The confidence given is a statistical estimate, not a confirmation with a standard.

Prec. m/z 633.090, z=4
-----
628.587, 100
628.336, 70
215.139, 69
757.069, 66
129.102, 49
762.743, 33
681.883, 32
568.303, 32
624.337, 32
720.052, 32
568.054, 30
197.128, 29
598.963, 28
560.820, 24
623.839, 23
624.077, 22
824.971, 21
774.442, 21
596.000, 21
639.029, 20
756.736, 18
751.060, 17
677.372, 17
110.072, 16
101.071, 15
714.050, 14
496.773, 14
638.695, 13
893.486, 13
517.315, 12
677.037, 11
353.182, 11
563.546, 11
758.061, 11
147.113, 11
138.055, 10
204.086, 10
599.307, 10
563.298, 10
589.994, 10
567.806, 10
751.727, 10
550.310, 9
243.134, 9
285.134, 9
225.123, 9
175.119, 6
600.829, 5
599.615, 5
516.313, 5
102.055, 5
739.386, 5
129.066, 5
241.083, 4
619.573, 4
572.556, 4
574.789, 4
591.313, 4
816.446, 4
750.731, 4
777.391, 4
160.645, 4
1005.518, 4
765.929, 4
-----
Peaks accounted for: 175.119 y1 +R, 739.386 y7, 496.773 y9²⁺ +PR, 560.820 y10²⁺ +K, 681.883 y12²⁺ +LE, 774.442 y14²⁺ +GK, 824.971 y15²⁺ +T, 550.310 y15³⁺, 893.486 y16²⁺ +H, 596.000 y16³⁺, 638.695 y17³⁺ +K, 677.037 y18³⁺ +D, 720.052 y19³⁺ +E, 762.743 y20³⁺ +Q, 243.134 b2 +EI, 765.929 y14-NH3²⁺, 816.446 y15-NH3²⁺, 225.123 b2-H2O, 353.182 b3-H2O, 574.789 b10-H2O²⁺, 102.055 a1, 215.139 a2, 628.336 prec-H2O⁴⁺, 628.587 prec-NH3⁴⁺, 101.071 Q immonium, 110.072 H immonium, 639.029 y17³⁺ iso1, 677.372 y18³⁺ iso1
Match: EIQEDKHTGKLEKPRPSVSHGR isolated at M+1 [0.90]
Modifications: none
Formula: C107H178N36O35
Intensity explained: 53%
Cleavages seen: 12 of 21
Protein: Outer dynein arm-docking complex subunit 2 (ODAD2, Q5T2S8)
Protein positions: 387-408
Organism: Homo sapiens
Observed mass: 2528.331 Da (M+1 peak)

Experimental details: The origin of the sample is Homo sapiens. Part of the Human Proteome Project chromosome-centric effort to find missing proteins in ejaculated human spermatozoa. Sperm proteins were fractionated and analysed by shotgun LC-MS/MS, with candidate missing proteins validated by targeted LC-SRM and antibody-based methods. Recorded for this sample: material: ejaculated spermatozoa. Digested with trypsin. Precursors were fragmented using HCD.